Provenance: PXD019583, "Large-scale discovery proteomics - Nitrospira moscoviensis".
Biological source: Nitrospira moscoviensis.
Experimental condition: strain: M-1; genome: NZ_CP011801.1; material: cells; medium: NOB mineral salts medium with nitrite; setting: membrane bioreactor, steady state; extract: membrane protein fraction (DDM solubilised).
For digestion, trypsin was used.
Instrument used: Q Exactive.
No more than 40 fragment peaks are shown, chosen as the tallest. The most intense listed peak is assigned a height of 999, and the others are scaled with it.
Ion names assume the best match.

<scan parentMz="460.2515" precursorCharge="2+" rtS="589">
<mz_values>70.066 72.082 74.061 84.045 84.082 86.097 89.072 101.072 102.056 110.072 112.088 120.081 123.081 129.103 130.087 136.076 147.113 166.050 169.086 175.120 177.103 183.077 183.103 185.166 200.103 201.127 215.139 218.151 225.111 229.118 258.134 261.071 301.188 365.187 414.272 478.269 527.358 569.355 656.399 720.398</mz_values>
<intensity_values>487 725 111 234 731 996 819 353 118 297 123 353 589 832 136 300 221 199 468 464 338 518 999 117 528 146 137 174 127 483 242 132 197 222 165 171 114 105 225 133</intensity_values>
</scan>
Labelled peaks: y1 +K 147.113; y2 +A 218.151; y3 +M(+15.99) 365.187; y4 +L 478.269; y6 +EI 720.398; b2 +AQ 200.103; y1-H2O 129.103; y1-NH3 130.087; y3-CH4SO 301.188; y4-CH4SO 414.272; y5-CH4SO 527.358; y6-CH4SO 656.399; b2-NH3 183.077; imm. E-H2O 84.045; imm. K-NH3 84.082; imm. L/I 86.097; imm. Q 101.072; imm. E 102.056
Peptide call: AQEILM(+15.99)AK [confident, 99%]
PTMs: oxidation on M6 | Chemical formula: C39H70N10O13S | Matched intensity: 44% | Bond coverage: 5 of 7 | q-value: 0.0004 | Protein match: Serine-glyoxylate transaminase (sgaA, A0A0K2GGS4) | Observed mass: 918.488 Da | Residues the ladder does not order: A1-Q2, E3-I4